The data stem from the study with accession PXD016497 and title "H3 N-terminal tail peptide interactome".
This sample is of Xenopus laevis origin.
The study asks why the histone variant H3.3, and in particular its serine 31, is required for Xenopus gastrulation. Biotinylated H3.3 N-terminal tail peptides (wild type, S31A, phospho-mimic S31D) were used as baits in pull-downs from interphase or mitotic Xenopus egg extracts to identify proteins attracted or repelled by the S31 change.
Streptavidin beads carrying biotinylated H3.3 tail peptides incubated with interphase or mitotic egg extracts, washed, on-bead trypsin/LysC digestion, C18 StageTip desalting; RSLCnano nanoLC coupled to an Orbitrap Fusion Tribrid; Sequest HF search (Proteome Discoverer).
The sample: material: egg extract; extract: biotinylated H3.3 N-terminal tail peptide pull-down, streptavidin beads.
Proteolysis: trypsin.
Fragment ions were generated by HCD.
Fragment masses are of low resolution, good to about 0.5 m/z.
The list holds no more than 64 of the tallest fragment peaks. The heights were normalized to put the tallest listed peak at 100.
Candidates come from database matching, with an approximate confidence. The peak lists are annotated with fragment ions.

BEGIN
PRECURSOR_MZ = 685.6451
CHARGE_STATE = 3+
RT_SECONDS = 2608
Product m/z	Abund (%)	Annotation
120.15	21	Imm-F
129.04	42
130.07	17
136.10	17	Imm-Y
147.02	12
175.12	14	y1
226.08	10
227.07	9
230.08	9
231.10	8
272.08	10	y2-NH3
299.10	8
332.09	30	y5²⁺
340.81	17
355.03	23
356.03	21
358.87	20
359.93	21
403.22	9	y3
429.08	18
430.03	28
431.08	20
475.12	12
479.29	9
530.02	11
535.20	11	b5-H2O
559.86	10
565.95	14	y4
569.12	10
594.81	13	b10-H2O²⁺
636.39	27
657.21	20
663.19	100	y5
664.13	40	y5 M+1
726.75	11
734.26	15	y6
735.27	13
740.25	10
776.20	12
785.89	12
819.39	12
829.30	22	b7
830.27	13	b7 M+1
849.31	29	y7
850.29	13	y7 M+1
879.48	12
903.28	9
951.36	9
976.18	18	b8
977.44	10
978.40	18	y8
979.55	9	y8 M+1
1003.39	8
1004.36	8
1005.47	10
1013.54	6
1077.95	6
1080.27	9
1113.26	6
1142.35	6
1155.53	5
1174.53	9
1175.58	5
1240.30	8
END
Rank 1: INHSTEFFTEDAPYNNR (secure, 99%)
Formula: C90H127N25O31 | Monoisotopic mass: 2053.9130 Da | Precursor mass error: +0.2 ppm | Explained intensity: 42% | Cleavages seen: 9 of 16 | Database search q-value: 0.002 | Protein: 1,4-alpha-glucan-branching enzyme (gbe1.L, Q6DFJ1) | Organism: Xenopus laevis | Precursor neutral mass: 2053.913 Da